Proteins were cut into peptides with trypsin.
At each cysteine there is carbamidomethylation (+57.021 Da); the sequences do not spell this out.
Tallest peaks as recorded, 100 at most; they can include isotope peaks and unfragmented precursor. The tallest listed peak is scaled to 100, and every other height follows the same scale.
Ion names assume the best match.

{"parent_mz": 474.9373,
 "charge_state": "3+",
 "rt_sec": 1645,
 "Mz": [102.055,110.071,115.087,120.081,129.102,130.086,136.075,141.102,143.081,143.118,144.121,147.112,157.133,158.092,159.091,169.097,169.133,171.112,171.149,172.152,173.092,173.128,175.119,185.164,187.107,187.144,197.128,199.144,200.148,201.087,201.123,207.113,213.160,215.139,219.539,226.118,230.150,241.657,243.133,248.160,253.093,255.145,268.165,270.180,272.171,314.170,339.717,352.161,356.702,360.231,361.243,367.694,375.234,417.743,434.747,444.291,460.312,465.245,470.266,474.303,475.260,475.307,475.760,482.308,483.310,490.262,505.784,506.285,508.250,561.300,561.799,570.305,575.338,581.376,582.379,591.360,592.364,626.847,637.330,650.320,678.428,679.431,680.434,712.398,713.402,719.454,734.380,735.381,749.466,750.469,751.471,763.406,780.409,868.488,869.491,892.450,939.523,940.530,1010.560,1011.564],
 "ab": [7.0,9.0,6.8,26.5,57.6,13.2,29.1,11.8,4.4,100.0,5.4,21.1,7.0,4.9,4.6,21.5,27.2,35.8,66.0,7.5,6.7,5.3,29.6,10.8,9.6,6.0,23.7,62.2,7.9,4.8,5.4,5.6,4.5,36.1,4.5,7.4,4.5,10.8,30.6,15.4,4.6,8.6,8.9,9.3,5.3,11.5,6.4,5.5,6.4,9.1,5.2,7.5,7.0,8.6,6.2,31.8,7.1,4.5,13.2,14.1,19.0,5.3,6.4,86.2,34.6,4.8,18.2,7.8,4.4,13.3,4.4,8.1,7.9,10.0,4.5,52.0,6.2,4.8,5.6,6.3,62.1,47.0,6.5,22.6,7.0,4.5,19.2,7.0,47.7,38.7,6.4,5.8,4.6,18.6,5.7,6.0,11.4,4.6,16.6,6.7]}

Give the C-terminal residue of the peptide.
Lysine, i.e. K.

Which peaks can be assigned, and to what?
y1 +K = 147.112, y2 +T = 248.160, y3 +L = 361.243, y4 +V = 460.312, y5 +D = 575.338, y6 +H = 712.398, y6^2 = 356.702, y8 +GV = 868.488, y8^2 = 434.747, y9 +A = 939.523, y9^2 = 470.266, y10 +A = 1010.560, y10^2 = 505.784, y11^2 +E = 570.305, y12^2 +L = 626.847, b2 +AV = 171.112, y1-H2O = 129.102, y1-NH3 = 130.086, y2-H2O = 230.150, y11-H2O^2 = 561.300, a2 = 143.118, internal-LEA = 314.170, internal-VHD = 352.161, internal-HDVL = 465.245, E immonium = 102.055, H immonium = 110.071, a2 13C = 144.121, y10^2 13C = 506.285, y11-H2O^2 13C = 561.799, y6 13C = 713.402, y8 13C = 869.491, y9 13C = 940.530, y10 13C = 1011.564

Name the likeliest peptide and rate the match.
AVLEAAGVHDVLTK
How sure: 0.99
Alternative assignments: nothing close

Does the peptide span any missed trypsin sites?
No missed cleavages.

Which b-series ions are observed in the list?
b2.